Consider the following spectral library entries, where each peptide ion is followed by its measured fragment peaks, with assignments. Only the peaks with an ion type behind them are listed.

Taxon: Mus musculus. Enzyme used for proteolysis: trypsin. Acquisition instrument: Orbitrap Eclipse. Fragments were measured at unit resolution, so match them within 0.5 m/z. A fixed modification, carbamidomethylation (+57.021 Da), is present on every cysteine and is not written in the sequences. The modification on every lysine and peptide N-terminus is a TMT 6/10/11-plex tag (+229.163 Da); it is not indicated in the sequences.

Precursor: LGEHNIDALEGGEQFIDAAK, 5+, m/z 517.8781
315.22 3 a1
333.97 18 b4 2+
376.30 100 y1
377.30 10 y1 iso1
391.01 60 b5 2+
447.40 51 y2
448.47 7 y2 iso1
500.39 10 y3-H2O
505.07 81 b7 2+
529.39 12 b3
540.60 77 b8 2+
597.10 15 b9 2+
615.41 3 y4-H2O
633.33 31 y4
634.43 10 y4 iso1
661.68 13 b10 2+
666.57 10 b4
690.06 8 b11 2+
746.45 5 y5
747.52 2 y5 iso1
782.85 9 b13 2+
1008.53 4 b7
1009.54 1 b7 iso1
1079.52 3 b8
How sure: very strong, 99%

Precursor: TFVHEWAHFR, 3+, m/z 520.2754
230.24 16 y3 2+
322.21 10 y2
331.26 18 b1
357.92 37 b4 2+
422.46 26 b5 2+
442.29 10 y3-NH3
459.28 17 y3
478.30 66 b2
479.31 12 b2 iso1
492.00 9 y7 2+
530.33 34 y4
549.37 23 a3
550.72 11 b7 2+
577.39 100 b3
578.49 24 b3 iso1
619.35 3 b8 2+
686.40 4 a4
699.36 6 y5-NH3
714.46 9 b4
716.41 53 y5
717.44 16 y5 iso1
843.49 6 b5
844.50 2 b5 iso1
845.43 39 y6
846.45 14 y6 iso1
982.45 7 y7
983.47 4 y7 iso1
1029.58 2 b6
1100.56 2 b7
1101.47 2 b7 iso1
How sure: very strong, 99%

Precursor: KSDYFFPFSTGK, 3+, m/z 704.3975
217.18 18 y2 2+
359.35 5 y1-NH3
376.26 9 y1
377.22 2 y1 iso1
395.39 100 b3 2+
433.45 33 y6 2+ or y2
476.93 42 b4 2+
506.88 3 y7 2+
534.37 22 y3
535.31 3 y3 iso1
550.53 72 b5 2+
587.43 4 b1
603.33 3 y4-H2O
621.61 53 y4
624.03 49 b6 2+
672.54 6 b7 2+
746.14 4 b8 2+
768.47 26 y5
769.64 7 y5 iso1
789.46 19 b3 or b9 2+
847.49 2 y6-H2O
865.52 58 y6
866.60 19 y6 iso1
924.58 4 a4
952.57 13 b4
953.56 3 b4 iso1
1012.60 8 y7
1013.54 3 y7 iso1
1071.57 13 a5
1099.63 19 b5
1100.76 10 b5 iso1
1218.74 11 a6
1246.67 11 b6
1247.65 6 b6 iso1
1322.68 3 y9
1323.67 2 y9 iso1
How sure: very strong, 99%

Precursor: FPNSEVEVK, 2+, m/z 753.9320
349.28 89 a1
376.31 64 y1
377.28 100 b1
474.27 5 b2
475.37 49 y2
560.41 4 a3
586.35 6 y3-H2O
588.42 9 b3
604.35 44 y3
675.35 6 b4
703.53 33 y4
776.42 12 a5
804.32 27 b5
805.33 5 b5 iso1
875.53 7 a6
901.51 8 y6-H2O
903.50 13 b6
919.48 15 y6
1016.58 4 y7-NH3
1032.53 26 b7
1112.64 5 y8-H2O
1130.65 90 y8
1131.62 20 b8
1132.60 9 b8 iso1
How sure: very strong, 99%

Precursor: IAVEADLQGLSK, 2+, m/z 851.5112
315.27 68 a1
343.22 85 b1
376.25 34 y1
386.30 16 a2
414.32 100 b2
415.28 12 b2 iso1
463.32 45 y2
464.38 4 y2 iso1
513.36 51 b3
576.36 14 y3
614.49 13 a4
633.41 44 y4
634.34 5 y4 iso1
642.37 52 b4
643.41 6 b4 iso1
685.50 5 a5
713.41 20 b5
743.38 4 y5-H2O
744.41 12 y5-NH3
761.51 26 y5
828.44 93 b6
829.35 10 b6 iso1
842.55 10 prec-H2O 2+
874.54 43 y6
875.41 6 y6 iso1
913.63 4 a7
941.53 27 b7
942.67 4 b7 iso1
989.54 11 y7
990.56 4 y7 iso1
1060.64 23 y8
1069.58 20 b8
1126.66 16 b9
1189.60 23 y9
1239.71 11 b10
1288.73 13 y10
1326.82 4 b11
1359.77 22 y11
How sure: very strong, 99%

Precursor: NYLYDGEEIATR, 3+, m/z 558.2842
259.13 10 y2-NH3
276.19 10 y2
316.17 8 a1
329.17 3 y3-H2O
330.18 6 y3-NH3
344.23 37 b1
347.21 36 y3
460.22 36 y4
461.14 7 y4 iso1
479.29 27 a2
507.30 100 b2
508.40 16 b2 iso1
571.29 7 y5-H2O
589.35 39 y5
590.39 6 y5 iso1
592.40 12 a3
620.36 80 b3
621.52 20 b3 iso1
700.35 3 y6-H2O
718.42 8 y6
719.34 2 y6 iso1
755.43 4 a4
775.35 39 y7
776.51 12 y7 iso1
783.38 14 b4
784.49 5 b4 iso1
872.39 5 y8-H2O
890.44 28 y8
891.40 9 y8 iso1
898.41 14 b5
899.37 7 b5 iso1
955.45 11 b6
956.44 4 b6 iso1
1053.50 10 y9
1054.48 6 y9 iso1
1084.51 6 b7
1085.48 3 b7 iso1
1213.58 6 b8
How sure: very strong, 99%